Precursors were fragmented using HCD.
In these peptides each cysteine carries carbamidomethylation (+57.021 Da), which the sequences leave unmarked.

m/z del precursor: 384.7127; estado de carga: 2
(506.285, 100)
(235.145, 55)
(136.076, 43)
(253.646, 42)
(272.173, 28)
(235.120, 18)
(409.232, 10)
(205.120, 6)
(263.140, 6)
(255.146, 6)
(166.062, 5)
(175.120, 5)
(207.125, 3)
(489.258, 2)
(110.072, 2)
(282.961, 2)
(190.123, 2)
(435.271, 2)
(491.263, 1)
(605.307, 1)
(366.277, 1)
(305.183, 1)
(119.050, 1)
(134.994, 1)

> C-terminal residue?
Arginine (R).

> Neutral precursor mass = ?
The value is 767.411 Da, the product of (m/z − 1.00728) and 2.

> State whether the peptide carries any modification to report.
No.

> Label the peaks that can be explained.
immonium H = 110.072; immonium Y = 136.076; y1 = 175.120; int PH-CO = 207.125; int PH = 235.120; a2 = 235.145; y4^2 = 253.646; y2-NH3 = 255.146; b2 = 263.140; y2 = 272.173; y3 = 409.232; y4-NH3 = 489.258; y4 = 506.285

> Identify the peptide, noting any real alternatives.
YVPHPR
Confidence in the match: 0.95

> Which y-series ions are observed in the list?
y1, y2, y3 and y4.

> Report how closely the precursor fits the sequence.
The mass error is +3.9 ppm, as the calculated m/z is 384.7112.